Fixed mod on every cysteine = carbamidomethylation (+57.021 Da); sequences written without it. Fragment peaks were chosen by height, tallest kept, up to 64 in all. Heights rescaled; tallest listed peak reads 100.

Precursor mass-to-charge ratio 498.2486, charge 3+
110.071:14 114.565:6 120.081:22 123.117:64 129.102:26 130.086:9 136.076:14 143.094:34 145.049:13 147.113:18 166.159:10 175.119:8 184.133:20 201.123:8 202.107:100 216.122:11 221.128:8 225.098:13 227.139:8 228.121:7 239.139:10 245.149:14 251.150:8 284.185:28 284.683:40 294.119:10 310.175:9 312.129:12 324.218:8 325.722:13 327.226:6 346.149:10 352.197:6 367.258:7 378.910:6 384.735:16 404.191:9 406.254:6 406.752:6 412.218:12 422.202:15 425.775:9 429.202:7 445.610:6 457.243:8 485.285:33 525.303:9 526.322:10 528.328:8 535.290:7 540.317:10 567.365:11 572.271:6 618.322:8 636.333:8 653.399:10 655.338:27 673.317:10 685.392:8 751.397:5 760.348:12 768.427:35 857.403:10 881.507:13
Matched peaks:
147.113: y1
310.175: y2
457.243: y3
572.271: y4
673.317: y5
760.348: y6
857.403: y7
429.202: y7^2
422.202: b3
535.290: b4
636.333: b5
129.102: y1-H2O
130.086: y1-NH3
404.191: b3-H2O
618.322: b5-H2O
352.197: int HLT
110.071: immonium H
120.081: immonium F
136.076: immonium Y
Candidate sequences:
1. [Acetyl]-EIHLTPSTDFYK [fair, 75%]
Precursor neutral mass: 1491.724 Da

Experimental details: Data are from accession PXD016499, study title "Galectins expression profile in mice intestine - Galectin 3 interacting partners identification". The sample analysed here came from Mus musculus. Conditions of this sample: strain: C57BL/6; material: jejunum enterocytes. The digestion used trypsin. The technique used to fragment the peptides was HCD.